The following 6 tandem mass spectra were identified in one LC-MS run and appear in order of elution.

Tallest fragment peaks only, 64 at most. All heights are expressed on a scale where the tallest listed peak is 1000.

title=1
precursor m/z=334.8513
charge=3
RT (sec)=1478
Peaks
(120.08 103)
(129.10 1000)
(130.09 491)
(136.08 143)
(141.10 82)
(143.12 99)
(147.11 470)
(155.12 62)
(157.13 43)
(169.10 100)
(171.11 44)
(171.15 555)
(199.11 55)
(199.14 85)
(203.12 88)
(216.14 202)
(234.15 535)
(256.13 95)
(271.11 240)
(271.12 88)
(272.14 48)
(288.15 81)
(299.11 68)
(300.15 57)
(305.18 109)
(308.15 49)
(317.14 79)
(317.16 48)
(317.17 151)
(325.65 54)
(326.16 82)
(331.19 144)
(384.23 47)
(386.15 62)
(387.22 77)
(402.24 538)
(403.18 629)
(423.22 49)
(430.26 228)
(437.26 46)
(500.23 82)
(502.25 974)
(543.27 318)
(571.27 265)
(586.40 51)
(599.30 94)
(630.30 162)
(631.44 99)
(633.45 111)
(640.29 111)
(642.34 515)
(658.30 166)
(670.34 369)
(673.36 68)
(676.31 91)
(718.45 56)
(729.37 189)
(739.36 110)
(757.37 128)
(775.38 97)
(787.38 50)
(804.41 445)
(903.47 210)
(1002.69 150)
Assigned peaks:
- y1, 147.11
- y2, 234.15
- y3, 305.18
- y4, 402.24
- y6, 673.36
- y7, 804.41
- y8, 903.47
- b2, 199.14
- y1-18, 129.10
- y1-17, 130.09
- y2-18, 216.14
- y4-18, 384.23
- y7-17, 787.38
- a2, 171.15
- int. PAS, 256.13
- int. VMR, 387.22
- int. MRD, 403.18
- int. MRDP, 500.23
- int. VMRD, 502.25
Interpretation: VVMRDPASK (99%)

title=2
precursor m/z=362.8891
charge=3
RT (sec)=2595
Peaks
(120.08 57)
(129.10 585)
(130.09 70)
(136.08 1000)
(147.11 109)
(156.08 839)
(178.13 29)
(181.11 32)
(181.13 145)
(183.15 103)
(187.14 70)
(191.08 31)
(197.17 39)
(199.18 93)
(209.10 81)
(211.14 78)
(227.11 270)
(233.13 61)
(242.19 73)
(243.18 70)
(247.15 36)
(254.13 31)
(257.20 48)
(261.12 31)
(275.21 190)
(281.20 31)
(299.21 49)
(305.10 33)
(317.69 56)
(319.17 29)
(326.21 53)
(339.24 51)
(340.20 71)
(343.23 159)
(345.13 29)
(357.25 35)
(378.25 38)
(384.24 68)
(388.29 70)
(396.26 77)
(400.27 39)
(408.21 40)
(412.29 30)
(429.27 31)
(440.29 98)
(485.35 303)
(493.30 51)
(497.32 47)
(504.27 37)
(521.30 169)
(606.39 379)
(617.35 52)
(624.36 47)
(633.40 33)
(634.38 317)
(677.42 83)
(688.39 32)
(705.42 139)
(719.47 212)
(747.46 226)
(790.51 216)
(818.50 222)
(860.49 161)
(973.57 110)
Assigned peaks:
- y1, 156.08
- y2, 227.11
- y3, 340.20
- y7, 860.49
- y8, 973.57
- b4, 497.32
- b5, 634.38
- b5^2, 317.69
- b6, 747.46
- y2-18, 209.10
- b5-17, 617.35
- a2, 199.18
- a5, 606.39
- a6, 719.47
- int. LNR, 384.24
- int. NRH, 408.21
- int. LNRH, 521.30
Interpretation: LLNRHILAH (98%)

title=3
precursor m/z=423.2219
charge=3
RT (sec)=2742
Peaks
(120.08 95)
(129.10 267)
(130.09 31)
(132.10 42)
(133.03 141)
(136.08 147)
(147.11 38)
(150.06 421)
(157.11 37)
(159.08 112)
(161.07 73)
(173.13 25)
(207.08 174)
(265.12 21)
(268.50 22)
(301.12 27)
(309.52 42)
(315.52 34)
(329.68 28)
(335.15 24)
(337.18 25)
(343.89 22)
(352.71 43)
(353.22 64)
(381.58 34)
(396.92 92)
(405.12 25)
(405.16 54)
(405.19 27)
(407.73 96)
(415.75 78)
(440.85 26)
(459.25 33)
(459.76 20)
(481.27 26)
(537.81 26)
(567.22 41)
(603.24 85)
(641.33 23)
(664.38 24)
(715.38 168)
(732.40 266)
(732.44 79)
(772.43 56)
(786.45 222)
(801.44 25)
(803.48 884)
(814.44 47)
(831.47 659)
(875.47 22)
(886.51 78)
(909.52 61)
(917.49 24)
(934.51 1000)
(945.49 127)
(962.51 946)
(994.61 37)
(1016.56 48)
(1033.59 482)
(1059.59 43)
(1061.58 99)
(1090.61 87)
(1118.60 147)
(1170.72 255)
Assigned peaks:
- y1, 150.06
- y2, 207.08
- b6, 732.40
- b7, 831.47
- b8, 962.51
- b9, 1061.58
- b10, 1118.60
- b5-17^2, 329.68
- b6-17, 715.38
- b7-17, 814.44
- b7-17^2, 407.73
- b8-17, 945.49
- a7, 803.48
- a8, 934.51
- a9, 1033.59
- a10, 1090.61
Interpretation: RPRHQGVMVGM (99%)

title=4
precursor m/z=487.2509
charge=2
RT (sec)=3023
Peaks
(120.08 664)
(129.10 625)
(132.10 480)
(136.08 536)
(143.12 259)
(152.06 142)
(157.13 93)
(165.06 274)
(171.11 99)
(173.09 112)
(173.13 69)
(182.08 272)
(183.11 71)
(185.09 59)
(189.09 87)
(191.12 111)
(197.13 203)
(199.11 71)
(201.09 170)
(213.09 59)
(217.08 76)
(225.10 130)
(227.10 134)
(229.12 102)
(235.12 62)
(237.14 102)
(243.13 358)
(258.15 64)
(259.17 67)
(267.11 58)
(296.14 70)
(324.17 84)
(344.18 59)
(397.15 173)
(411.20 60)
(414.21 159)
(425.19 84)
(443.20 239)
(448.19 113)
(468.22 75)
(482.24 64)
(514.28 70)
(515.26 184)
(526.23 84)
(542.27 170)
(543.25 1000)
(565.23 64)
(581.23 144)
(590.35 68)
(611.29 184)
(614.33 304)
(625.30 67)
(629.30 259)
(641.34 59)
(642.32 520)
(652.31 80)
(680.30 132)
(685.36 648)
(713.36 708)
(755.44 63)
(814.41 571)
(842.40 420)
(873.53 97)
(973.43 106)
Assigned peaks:
- y1, 132.10
- b3, 414.21
- b4, 543.25
- b5, 642.32
- b6, 713.36
- b7, 842.40
- y2-18, 243.13
- b4-17, 526.23
- b5-17, 625.30
- a4, 515.26
- a5, 614.33
- a6, 685.36
- a7, 814.41
Interpretation: REQEVAEL (90%)

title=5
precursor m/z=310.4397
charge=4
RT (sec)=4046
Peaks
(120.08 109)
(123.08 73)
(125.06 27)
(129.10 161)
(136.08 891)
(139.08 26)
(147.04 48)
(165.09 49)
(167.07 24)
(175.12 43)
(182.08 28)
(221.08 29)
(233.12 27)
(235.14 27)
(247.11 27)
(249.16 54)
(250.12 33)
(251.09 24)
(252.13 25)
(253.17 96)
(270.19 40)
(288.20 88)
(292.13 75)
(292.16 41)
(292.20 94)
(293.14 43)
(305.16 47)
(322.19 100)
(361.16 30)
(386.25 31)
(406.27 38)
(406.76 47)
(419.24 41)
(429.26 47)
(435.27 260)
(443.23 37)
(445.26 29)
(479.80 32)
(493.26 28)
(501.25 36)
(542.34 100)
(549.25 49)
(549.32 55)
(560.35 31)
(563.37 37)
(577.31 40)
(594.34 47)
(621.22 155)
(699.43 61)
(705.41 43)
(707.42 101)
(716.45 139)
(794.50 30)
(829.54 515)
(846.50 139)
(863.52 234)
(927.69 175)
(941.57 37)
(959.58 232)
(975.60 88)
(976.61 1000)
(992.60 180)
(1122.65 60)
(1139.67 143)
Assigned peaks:
- y2, 322.19
- y3, 435.27
- y4, 563.37
- y6, 707.42
- y7, 863.52
- y8, 976.61
- y9, 1139.67
- y2-17, 305.16
- y7-17, 846.50
- y8-17, 959.58
- y8-18^2, 479.80
- y9-17, 1122.65
- a2, 235.14
- int. IR, 270.19
- int. RGSK, 429.26
- immonium F, 120.08
- immonium Y, 136.08
Interpretation: VYIRGSKIRF (99%)

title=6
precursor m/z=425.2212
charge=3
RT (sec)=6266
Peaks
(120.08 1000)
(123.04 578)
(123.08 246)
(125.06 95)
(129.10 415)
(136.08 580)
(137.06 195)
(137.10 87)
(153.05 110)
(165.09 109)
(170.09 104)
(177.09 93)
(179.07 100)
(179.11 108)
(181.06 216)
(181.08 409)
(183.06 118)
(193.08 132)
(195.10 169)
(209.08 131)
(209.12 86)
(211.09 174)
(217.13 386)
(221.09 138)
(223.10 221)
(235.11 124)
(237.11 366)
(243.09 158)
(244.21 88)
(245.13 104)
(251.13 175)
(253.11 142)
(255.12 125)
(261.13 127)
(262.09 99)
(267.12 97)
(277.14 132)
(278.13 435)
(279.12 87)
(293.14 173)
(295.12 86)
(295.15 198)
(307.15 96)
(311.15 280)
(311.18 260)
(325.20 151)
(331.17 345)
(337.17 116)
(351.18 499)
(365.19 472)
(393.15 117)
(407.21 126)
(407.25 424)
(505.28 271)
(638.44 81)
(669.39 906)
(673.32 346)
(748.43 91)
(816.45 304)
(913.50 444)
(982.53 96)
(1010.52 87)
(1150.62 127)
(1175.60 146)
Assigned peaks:
- y5, 669.39
- y6, 816.45
- y7, 913.50
- b2, 262.09
- immonium F, 120.08
Interpretation: NM[+15.9949]VPFPRLHF (90%)

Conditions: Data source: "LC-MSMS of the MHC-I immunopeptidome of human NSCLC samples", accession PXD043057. This one is from Homo sapiens. The sample: material: lung tumor tissue; clinical group: non-small cell lung carcinoma; extract: MHC class I immunoprecipitation (W6/32), eluted peptides. Take into account that no protease digestion was applied to these peptides. Acquisition instrument: orbitrap.